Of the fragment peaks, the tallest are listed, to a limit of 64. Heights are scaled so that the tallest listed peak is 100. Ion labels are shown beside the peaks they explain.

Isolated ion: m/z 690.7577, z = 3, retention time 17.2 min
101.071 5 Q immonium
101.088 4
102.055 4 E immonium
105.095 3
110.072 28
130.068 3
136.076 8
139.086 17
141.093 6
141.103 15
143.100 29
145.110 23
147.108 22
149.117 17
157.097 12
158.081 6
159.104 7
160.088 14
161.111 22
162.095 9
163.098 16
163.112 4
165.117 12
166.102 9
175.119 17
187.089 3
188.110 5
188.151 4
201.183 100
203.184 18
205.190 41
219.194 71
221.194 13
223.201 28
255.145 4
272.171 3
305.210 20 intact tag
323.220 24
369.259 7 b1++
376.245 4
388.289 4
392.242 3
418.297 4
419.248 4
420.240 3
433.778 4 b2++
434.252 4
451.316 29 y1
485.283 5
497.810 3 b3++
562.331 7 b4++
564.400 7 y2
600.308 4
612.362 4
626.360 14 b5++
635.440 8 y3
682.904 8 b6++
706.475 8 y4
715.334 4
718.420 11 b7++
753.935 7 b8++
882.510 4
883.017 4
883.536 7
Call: [+304.2054]-K[+304.2054]EQEQLAALK[+304.2054]
Posterior probability: 90%
Formula: C71[13C]21H160N23[15N]3O26
Calculated monoisotopic mass: 2069.2613 Da
Precursor mass error: -4.8 ppm
Backbone bonds with an ion: 9 of 9
Observed mass: 2069.251 Da

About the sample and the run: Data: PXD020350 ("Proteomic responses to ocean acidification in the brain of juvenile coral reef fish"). The sample was prepared from Acanthochromis polyacanthus. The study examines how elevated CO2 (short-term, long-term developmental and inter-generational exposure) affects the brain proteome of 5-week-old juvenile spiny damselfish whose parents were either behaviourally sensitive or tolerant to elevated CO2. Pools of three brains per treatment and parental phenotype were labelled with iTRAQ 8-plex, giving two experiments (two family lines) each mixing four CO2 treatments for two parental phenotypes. Recorded for this sample: material: whole brain; time: juvenile, 5 weeks old; extract: protein, tryptic peptides, SCX fractionated; mixed channels: control and elevated CO2 (short-term, long-term, inter-generational) for sensitive and tolerant parental phenotypes. The proteins underwent trypsin digestion. Mass spectrometer: Q Exactive HF.